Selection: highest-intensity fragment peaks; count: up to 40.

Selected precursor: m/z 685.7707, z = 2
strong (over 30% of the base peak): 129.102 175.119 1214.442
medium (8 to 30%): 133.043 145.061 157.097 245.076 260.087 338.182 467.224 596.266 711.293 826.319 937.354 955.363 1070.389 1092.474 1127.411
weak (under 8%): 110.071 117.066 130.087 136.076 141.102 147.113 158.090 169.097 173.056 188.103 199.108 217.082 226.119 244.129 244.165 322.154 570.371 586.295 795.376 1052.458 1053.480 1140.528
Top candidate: GVSGDEDDEEYR (confident)
Modified residues: none
Calculated monoisotopic mass: 1369.5270 Da
Bonds covered: 10 of 11
Organism: Spodoptera frugiperda
Stretches of unproven order: G1-V2
Identified fragments:
mz,ion
129.102,a(2)
1214.442,y(10)
175.119,y(1)
157.097,b(2)
826.319,y(6)
955.363,y(7)
338.182,y(2)
711.293,y(5)
1127.411,y(9)
596.266,y(4)
260.087,SGD internal
145.061,SG internal
1070.389,y(8)
467.224,y(3)
245.076,DE internal
937.354,y(7)-H2O
136.076,Y immonium
244.129,b(3)
217.082,DE-CO internal
226.119,b(3)-H2O
117.066,SG-CO internal
158.090,y(1)-NH3
173.056,GD internal

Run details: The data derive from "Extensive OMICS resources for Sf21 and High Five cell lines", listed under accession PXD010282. The study covers Spodoptera frugiperda and Trichoplusia ni. Sample conditions: strain: Sf21; material: cells; extract: tryptic peptides, high pH reversed-phase prefractionated; method: MaxQuant Andromeda peak list, HCD FTMS. Digestion enzyme: trypsin. Note that fragments of known charge are reported as if singly charged.